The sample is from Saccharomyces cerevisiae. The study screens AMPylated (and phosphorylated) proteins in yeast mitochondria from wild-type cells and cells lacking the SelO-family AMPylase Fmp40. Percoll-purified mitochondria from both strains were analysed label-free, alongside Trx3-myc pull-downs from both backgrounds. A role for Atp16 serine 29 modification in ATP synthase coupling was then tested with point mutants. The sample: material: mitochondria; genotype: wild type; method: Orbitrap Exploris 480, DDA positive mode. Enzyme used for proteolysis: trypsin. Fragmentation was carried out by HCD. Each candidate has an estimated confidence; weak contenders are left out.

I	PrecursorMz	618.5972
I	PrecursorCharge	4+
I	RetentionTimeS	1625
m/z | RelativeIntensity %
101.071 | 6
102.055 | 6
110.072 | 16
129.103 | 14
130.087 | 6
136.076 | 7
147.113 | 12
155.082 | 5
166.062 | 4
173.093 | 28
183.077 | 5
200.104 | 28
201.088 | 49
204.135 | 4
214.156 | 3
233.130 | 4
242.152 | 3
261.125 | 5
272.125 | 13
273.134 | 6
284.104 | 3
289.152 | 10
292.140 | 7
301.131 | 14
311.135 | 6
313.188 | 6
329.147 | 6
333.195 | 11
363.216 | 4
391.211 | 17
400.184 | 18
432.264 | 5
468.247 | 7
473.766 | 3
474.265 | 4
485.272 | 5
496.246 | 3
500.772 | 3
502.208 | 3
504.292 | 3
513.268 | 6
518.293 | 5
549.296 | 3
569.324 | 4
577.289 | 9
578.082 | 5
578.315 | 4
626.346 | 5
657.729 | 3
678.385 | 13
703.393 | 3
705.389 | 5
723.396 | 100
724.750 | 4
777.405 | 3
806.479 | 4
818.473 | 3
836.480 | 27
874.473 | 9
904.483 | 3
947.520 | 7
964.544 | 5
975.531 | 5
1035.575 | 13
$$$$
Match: YHSNPIEHVKPIHIKPLTYGK (0.90)
Modified residues: none; Formula: C116H179N31O29; Precursor error: +4.5 ppm; Intensity explained: 18%; Backbone bonds with an ion: 7 of 20; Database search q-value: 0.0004
Peaks accounted for: imm E = 102.055, imm H = 110.072, y1-18 = 129.103, y1-17 = 130.087, imm Y = 136.076, y1 = 147.113, y2 = 204.135, a2 = 273.134, b2 = 301.131, y4 = 468.247, b4 = 502.208, y6 = 678.385, y7 = 806.479